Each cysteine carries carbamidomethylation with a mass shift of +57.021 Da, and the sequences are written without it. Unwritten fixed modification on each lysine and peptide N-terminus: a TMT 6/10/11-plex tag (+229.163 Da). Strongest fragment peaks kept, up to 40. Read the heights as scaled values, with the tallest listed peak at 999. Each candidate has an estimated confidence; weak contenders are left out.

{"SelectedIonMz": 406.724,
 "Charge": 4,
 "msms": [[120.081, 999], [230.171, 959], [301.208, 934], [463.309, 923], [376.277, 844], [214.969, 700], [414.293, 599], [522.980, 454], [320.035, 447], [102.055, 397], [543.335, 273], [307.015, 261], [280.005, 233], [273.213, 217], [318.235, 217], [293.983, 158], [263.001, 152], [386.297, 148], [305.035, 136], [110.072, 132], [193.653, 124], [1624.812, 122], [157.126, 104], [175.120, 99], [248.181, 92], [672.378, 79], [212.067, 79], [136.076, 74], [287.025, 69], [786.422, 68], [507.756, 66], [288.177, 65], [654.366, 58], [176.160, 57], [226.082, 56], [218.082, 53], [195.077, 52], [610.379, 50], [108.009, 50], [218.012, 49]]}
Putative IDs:
1. AIEENNNFSK (0.55)
2. ALEENNNFSK (0.40)
Leucine and isoleucine cannot be told apart here.
Observed mass: 1622.867 Da
Explained peaks for the first candidate:
102.055: E immonium
120.081: F immonium
230.171: tag ion
273.213: a1
301.208: b1
376.277: y1
386.297: a2
414.293: b2
463.309: y2
543.335: b3
610.379: y3
654.366: b4-H2O
672.378: b4
786.422: b5

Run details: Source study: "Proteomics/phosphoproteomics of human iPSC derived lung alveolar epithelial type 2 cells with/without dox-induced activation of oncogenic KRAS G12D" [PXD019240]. The biological material was derived from Homo sapiens. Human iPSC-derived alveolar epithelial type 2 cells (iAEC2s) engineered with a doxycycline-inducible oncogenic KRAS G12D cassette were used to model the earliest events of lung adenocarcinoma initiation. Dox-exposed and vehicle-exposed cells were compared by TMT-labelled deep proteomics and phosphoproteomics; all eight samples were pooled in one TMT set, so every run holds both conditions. Digestion enzyme: trypsin. Acquisition instrument: Q Exactive HF-X. The software merged each recognised isotope cluster into one peak at charge 1.